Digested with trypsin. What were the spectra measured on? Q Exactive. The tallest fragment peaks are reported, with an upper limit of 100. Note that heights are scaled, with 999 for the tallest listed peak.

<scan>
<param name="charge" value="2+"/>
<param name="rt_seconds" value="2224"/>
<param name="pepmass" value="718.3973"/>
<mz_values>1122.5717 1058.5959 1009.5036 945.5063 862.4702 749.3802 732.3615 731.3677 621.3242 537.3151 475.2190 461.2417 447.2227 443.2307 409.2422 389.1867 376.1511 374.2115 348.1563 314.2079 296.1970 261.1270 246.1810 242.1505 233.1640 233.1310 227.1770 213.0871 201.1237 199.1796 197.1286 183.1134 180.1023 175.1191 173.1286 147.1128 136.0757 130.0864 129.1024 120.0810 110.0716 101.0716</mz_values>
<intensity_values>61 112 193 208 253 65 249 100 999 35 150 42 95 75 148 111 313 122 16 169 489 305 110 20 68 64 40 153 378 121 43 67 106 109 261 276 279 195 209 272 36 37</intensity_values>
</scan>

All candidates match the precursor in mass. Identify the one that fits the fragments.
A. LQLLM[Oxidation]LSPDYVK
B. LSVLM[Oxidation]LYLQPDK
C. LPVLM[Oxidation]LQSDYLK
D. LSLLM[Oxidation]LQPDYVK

D

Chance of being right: 99%
Fragment annotation:
y(5)	621.3242
b(3)-H2O	296.1970
b(2)	201.1237
internal PDY	376.1511
internal LM[Oxidation]	261.1270
immonium Y	136.0757
y(1)	147.1128
a(2)	173.1286
y(7)	862.4702
y(6)-NH3	732.3615
y(1)-H2O	129.1024
y(8)-CH4SO	945.5063
y(1)-NH3	130.0864
y(8)	1009.5036
b(3)	314.2079
internal PD	213.0871
internal PDYV	475.2190
y(3)	409.2422
internal LLM[Oxidation]	374.2115
internal LL-CO	199.1796
internal M[Oxidation]LQ	389.1867
y(2)	246.1810
y(6)-H2O	731.3677
b(2)-H2O	183.1134
y(6)	749.3802
internal LM[Oxidation]-CO	233.1310
internal SLLM[Oxidation]	461.2417
internal LL	227.1770
immonium Q	101.0716
internal LQ	242.1505